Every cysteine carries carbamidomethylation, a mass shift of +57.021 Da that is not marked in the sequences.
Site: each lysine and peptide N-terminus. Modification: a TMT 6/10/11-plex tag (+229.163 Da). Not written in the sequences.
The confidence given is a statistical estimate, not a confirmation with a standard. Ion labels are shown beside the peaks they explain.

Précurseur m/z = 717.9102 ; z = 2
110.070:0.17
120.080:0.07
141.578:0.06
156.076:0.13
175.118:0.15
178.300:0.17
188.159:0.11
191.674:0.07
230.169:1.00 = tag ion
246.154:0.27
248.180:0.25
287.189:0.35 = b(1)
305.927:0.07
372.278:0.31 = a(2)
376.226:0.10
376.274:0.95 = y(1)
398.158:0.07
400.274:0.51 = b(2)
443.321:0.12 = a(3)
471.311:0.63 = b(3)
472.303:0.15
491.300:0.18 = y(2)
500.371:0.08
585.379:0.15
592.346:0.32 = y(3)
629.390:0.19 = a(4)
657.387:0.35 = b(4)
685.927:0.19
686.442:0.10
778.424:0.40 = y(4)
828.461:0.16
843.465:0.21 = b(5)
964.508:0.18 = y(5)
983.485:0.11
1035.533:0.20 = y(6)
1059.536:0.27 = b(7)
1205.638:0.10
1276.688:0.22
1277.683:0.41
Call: GIAWWTDK
Assignment confidence: 99%
Chemical formula: C63[13C]8H105N13[15N]2O16
Calculated monoisotopic mass: 1433.8073 Da
Precursor error: -1.0 ppm
Bond coverage: 7 of 7
Measured neutral mass: 1433.806 Da

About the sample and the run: The study covers Homo sapiens and Mus musculus. Recorded for this sample: method: TMT isobaric labelling, high pH reversed-phase fractionation, nanoLC-MS/MS DDA; fraction: fraction 7. Protease used: trypsin. Fragmentation mode: HCD.